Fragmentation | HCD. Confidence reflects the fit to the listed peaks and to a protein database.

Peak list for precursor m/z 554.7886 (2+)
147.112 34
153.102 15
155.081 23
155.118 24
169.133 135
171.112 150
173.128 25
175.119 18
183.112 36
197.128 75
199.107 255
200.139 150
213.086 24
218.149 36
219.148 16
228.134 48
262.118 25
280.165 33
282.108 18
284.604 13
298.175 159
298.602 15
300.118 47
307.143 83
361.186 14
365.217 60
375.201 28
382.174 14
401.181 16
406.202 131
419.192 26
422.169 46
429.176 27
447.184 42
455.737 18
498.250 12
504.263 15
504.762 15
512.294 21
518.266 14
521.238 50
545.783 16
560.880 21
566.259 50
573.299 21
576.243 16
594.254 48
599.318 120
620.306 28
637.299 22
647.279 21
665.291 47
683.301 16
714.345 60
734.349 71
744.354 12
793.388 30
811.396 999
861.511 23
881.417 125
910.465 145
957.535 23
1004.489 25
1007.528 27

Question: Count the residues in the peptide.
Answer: Number of residues: 10.

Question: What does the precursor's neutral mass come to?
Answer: 1107.563 Da, where the mass equals 2 times (m/z − 1.00728).

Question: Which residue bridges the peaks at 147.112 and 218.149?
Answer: Observed difference: 71.037. Matching residue: alanine (A). Residue mass: 71.037.

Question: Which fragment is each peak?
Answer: y1 147.112, y2 218.149, y3 365.217, y5 599.318, y6 714.345, y7 811.396, y7^2 406.202, y8 910.465, y8^2 455.737, y9^2 504.263, b2 199.107, b3 298.175, b7 744.354, y2-H2O 200.139, y7-H2O 793.388, b3-H2O 280.165, a2 171.112, p-H2O^2 545.783, internal PV-CO 169.133, internal PV 197.128, internal PD 213.086, internal PDS-H2O 282.108, internal PDS 300.118, internal SFF 382.174, internal PDSF 447.184, internal PDSFF 594.254, internal PDSFFA 665.291, y9^2+i 504.762

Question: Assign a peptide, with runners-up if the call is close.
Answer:
  TPVPDSFFAK (prob. 99%)

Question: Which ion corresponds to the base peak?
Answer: What appears at m/z 811.396 is y7, namely the last 7 residues (PDSFFAK), charge 1+.

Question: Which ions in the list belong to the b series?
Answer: b2, b3 and b7.